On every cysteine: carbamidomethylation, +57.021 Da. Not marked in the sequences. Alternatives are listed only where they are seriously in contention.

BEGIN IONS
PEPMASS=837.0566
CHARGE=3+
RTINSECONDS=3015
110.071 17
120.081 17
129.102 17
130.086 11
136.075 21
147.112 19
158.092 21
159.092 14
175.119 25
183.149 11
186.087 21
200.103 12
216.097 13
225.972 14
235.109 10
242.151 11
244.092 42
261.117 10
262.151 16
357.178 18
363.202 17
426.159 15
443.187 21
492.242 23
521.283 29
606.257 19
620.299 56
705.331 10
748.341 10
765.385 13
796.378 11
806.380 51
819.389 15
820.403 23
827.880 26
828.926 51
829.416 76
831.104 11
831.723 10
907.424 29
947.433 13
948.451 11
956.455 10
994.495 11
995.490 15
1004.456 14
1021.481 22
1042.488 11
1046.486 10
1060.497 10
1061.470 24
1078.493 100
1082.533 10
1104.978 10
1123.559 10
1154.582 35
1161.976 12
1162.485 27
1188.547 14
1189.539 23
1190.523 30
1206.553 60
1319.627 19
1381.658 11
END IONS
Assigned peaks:
175.119 y1
262.151 y2
363.202 y3
492.242 y4
620.299 y5
806.380 y6
907.424 y7
1021.481 y8
1078.493 y9
1206.553 y10
1319.627 y11
244.092 b3
443.187 b5
606.257 b6
705.331 b7
947.433 b9
1061.470 b10
1190.523 b11
158.092 y1-NH3
1004.456 y8-NH3
1060.497 y9-H2O
1188.547 y10-H2O
1189.539 y10-NH3
829.416 y14-H2O++
426.159 b5-NH3
216.097 a3
186.087 int QG
200.103 int AQ
235.109 int AY
242.151 int LQ
357.178 int ELN
136.075 immonium Y
159.092 immonium W
Proposed peptides:
  GDAQAYVELNELQGNTWQETSR, probability 99%
PTMs: none
Molecular formula: C106H161N31O40
Monoisotopic mass: 2508.1517 Da
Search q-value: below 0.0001

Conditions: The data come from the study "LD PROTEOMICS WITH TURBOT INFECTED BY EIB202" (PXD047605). Sample from Scophthalmus maximus. Recorded for this sample: material: liver lipid droplets; time: 48 hours post-injection; treatment: PBS injection (control). For digestion, trypsin was used. MS2 spectra: HCD, acquired on Q Exactive HF.